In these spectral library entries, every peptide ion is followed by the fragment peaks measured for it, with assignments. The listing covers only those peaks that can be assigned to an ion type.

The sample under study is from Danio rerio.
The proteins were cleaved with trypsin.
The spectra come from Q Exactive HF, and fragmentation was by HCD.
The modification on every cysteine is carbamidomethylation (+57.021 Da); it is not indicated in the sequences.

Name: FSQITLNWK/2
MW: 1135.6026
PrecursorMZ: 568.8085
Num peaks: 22
120.081 999 Imm-F
129.103 133 y1-H2O
130.087 74 y1-NH3
147.113 92 y1
159.092 78 Imm-W
187.145 40 int(IT-CO)
197.129 39 int(IT-H2O)
207.114 90 a2
215.140 50 int(IT)
216.099 43 int(SQ)
235.108 53 b2
329.184 40 int(SQI)
333.193 31 y2
345.156 41 b3-H2O
442.754 76 y7-H2O^2
447.236 71 y3
560.318 53 y4
661.372 200 y5
774.454 97 y6
885.482 41 y7-NH3
902.507 48 y7
989.538 65 y8
Confidence: 99%

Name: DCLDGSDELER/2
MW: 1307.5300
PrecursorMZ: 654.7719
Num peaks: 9
133.043 207 Imm-C(cam)
175.119 583 y1
248.071 293 a2
276.065 822 b2
304.163 173 y2
417.242 198 y3
805.369 602 y7
920.396 999 y8
1033.481 651 y9
Confidence: 99%